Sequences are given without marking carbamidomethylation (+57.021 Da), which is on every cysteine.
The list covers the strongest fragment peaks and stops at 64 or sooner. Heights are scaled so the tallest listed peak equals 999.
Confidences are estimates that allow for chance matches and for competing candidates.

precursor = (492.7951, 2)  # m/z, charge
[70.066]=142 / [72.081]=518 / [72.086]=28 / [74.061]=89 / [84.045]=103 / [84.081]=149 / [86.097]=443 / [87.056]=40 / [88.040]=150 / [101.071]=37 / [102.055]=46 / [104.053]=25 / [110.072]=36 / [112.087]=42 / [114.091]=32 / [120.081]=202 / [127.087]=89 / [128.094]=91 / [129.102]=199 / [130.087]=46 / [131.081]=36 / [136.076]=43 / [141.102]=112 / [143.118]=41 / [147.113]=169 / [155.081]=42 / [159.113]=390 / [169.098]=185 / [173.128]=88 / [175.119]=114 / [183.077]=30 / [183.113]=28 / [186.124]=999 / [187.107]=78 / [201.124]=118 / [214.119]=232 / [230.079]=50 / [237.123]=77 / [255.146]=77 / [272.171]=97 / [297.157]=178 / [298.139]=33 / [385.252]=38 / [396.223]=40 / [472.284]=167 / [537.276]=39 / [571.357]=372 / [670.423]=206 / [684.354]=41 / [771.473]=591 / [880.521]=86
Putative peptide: NVTVVSLPR [0.99]
Modifications: none; Chemical formula: C43H77N13O13; Calculated monoisotopic mass: 983.5764 Da; Mass error: -0.7 ppm; Bond coverage: 7 of 8; Order not fixed by the main ion series: N1-V2
Peak assignments: immonium P 70.066, immonium V 72.081, immonium T 74.061, immonium L/I 86.097, a1 87.056, immonium R-NH3 112.087, int(VS-CO) 159.113, int(VS-H2O) 169.098, int(VT-CO) 173.128, y1 175.119, int(VT-H2O) 183.113, a2 186.124, int(VS) 187.107, int(VT) 201.124, b2 214.119, y2-NH3 255.146, y2 272.171, b3-H2O 297.157, b3-NH3 298.139, y3 385.252, b4-H2O 396.223, y4 472.284, y5 571.357, y6 670.423, y7 771.473

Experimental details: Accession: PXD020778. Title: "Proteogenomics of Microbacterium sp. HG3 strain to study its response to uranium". This sample is of Microbacterium sp. origin. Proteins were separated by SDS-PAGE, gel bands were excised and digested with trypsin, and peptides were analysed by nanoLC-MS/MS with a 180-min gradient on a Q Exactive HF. Experimental condition: strain: HG3. The peptides result from digestion with trypsin. Spectrometer: Q Exactive HF.